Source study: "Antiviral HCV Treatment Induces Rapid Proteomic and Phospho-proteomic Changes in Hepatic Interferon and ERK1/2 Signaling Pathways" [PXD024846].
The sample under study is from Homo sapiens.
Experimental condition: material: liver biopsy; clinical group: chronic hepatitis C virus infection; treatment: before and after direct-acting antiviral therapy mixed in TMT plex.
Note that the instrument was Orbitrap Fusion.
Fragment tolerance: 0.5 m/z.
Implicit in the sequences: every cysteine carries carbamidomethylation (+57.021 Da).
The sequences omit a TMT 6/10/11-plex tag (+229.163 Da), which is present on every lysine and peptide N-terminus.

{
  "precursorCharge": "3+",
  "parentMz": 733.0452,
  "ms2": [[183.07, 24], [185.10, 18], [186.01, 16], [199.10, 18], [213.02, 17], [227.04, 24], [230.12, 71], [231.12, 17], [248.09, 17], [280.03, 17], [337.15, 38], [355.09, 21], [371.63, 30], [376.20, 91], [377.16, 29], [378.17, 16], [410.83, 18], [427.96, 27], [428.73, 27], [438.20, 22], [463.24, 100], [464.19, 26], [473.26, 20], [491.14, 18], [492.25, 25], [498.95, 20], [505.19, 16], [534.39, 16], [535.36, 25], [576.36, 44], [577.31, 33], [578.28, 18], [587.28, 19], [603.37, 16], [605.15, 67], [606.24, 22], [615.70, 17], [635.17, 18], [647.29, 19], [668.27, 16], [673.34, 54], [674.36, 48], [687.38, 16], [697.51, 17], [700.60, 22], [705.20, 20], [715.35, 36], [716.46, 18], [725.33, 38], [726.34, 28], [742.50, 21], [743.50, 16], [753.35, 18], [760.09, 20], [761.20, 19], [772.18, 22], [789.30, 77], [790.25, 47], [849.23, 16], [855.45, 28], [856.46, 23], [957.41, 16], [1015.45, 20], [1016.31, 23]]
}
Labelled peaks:
376.20 y1+ +K
463.24 y2+ +S
576.36 y3+ +L
673.34 y4+ +P
337.15 y4++
492.25 b2+ +DM(+15.99)
605.15 b3+ +L
789.30 b5+ +PS
1015.45 b7+ +PE
742.50 y5-H3PO4+
371.63 y5-H3PO4++
855.45 y6-H3PO4+
587.28 b3-H2O+
700.60 precursor-H3PO4+++
377.16 y1+ isotope
606.24 b3+ isotope
790.25 b5+ isotope
ID: DM(+15.99)LPSPEQTLS(+79.97)PLSK
Estimated probability: 90%
Close rivals: DM(+15.99)LPSPEQT(+79.97)LSPLSK - 10%
Elemental formula: C87[13C]8H160N19[15N]2O33PS | Bonds covered: 8 of 14 | From protein: Cordon-bleu protein-like 1 (COBLL1, Q53SF7) | Residues: 907-921 | Protein's organism: Homo sapiens | Neutral mass: 2196.114 Da